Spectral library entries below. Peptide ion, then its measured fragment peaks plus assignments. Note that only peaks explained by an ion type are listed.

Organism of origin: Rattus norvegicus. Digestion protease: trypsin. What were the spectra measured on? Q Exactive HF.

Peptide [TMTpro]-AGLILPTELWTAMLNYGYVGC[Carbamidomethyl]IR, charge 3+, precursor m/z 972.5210
159.092	18 [imm. W]
175.119	6 [y1]
181.097	6 [internal PT-H2O]
199.108	3 [internal PT]
310.140	14 [internal PTE-H2O]
328.150	12 [internal PTE]
376.251	2 [b1]
441.234	8 [internal LPTE]
448.234	2 [y3]
505.255	11 [y4]
546.357	13 [b3]
604.324	7 [y5]
659.441	40 [b4]
744.531	2 [a5]
767.387	6 [y6]
772.525	100 [b5]
824.408	21 [y7]
952.615	4 [b7-H2O]
970.626	5 [b7]
987.472	15 [y8]
1081.657	15 [b8-H2O]
1084.488	3 [y9-NH3]
1099.669	21 [b8]
1101.515	30 [y9]
1212.752	22 [b9]
1214.599	19 [y10]
1345.640	15 [y11]
1398.832	9 [b10]
1416.676	12 [y12]
1481.870	4 [b11-H2O]
1499.880	3 [b11]
1517.724	12 [y13]
1552.905	7 [b12-H2O]
1703.803	5 [y14]
Certainty: confident

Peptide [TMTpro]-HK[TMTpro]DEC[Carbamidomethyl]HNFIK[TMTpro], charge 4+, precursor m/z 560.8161
110.071	91 [imm. H]
120.081	9 [imm. F]
305.215	13 [tag ion]
451.320	100 [y1]
564.404	61 [y2]
711.473	41 [y3]
825.515	24 [y4]
989.602	38 [b3]
1118.645	52 [b4]
1250.681	44 [a5]
1278.675	92 [b5]
1387.740	60 [a6]
1415.733	35 [b6]
1501.782	21 [a7]
1529.776	91 [b7]
1648.852	16 [a8]
1676.844	17 [b8]
Certainty: confident

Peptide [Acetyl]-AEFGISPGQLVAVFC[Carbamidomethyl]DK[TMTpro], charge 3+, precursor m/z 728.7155
114.055	33 [b1]
120.081	100 [imm. F]
243.098	43 [b2]
283.140	38 [internal PGQ]
305.215	7 [tag ion]
334.138	8 [internal EFG]
362.171	13 [a3]
370.172	11 [internal SPGQ]
390.166	44 [b3]
396.224	26 [internal PGQL]
447.187	60 [b4]
451.320	43 [y1]
495.293	13 [internal PGQLV]
560.271	7 [b5]
566.350	44 [y2]
726.378	75 [y3]
873.445	85 [y4]
972.514	32 [y5]
1043.552	48 [y6]
1142.620	21 [y7]
1255.706	9 [y8]
Certainty: confident

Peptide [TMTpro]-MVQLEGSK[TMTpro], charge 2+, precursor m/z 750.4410
305.214	40 [tag ion]
408.260	24 [a1]
436.255	100 [b1]
451.320	51 [y1]
535.323	70 [b2]
595.373	86 [y3]
663.382	87 [b3]
724.417	66 [y4]
776.466	60 [b4]
837.500	61 [y5]
905.507	94 [b5]
962.530	21 [b6]
965.559	56 [y6]
1064.627	82 [y7]
Certainty: confident

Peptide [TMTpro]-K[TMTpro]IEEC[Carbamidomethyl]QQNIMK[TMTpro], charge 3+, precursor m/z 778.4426
305.214	15 [tag ion]
451.320	47 [y1]
582.360	69 [y2]
695.444	24 [y3]
737.517	19 [b1]
809.487	31 [y4]
850.601	11 [b2]
937.548	13 [y5]
979.642	18 [b3]
1108.686	22 [b4]
1240.722	11 [a5]
1268.717	15 [b5]
1368.780	19 [a6]
1396.774	30 [b6]
1483.731	10 [y9]
1496.838	20 [a7]
1524.834	48 [b7]
1610.881	13 [a8]
1621.849	11 [b8-NH3]
1638.875	86 [b8]
1751.958	31 [b9]
1882.998	10 [b10]
2333.314	100 [parent]
Certainty: confident

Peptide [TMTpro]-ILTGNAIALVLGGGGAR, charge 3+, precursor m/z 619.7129
172.072	6 [internal GN]
175.119	9 [y1]
273.119	5 [internal TGN]
305.215	13 [tag ion]
417.221	8 [y5]
418.299	14 [b1]
474.242	32 [y6]
531.383	20 [b2]
587.326	33 [y7]
632.431	8 [b3]
686.395	20 [y8]
689.453	12 [b4]
799.479	18 [y9]
803.495	36 [b5]
870.516	32 [y10]
874.532	100 [b6]
983.600	5 [y11]
987.616	18 [b7]
1058.653	18 [b8]
Certainty: confident